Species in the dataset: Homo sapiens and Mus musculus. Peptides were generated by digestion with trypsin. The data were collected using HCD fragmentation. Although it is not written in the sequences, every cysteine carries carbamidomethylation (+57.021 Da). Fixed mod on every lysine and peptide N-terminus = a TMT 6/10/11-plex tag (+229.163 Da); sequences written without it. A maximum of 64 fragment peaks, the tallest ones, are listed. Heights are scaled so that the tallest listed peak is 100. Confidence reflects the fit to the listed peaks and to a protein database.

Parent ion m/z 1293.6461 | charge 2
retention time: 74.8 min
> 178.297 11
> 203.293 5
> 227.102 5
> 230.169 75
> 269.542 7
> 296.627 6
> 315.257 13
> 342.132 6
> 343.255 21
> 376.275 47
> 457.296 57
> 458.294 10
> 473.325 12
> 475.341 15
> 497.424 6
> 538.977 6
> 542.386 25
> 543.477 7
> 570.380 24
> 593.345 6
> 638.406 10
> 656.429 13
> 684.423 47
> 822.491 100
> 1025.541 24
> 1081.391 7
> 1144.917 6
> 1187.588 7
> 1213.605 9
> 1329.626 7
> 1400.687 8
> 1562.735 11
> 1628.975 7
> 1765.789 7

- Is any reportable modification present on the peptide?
  No, nothing to report.

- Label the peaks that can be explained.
  y(1) at 376.28 | y(2) at 475.34 | y(3) at 638.41 | y(5) at 822.49 | b(1) at 343.26 | b(2) at 457.30 | b(3) at 570.38 | b(4) at 684.42 | b(7) at 1025.54 | b(9) at 1213.61 | b(12) at 1562.74 | a(1) at 315.26 | a(3) at 542.39 | a(4) at 656.43 | PE internal at 227.10 | PED internal at 342.13 | whole tag at 230.17

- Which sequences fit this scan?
  LNINPEDGMADYSDPSYVK [near certain]

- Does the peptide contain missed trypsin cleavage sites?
  None.

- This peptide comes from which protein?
  Cell division cycle 5-like protein (CDC5L, Q99459, Homo sapiens), residues 448 to 466; it is shared, with other genes numbering 5.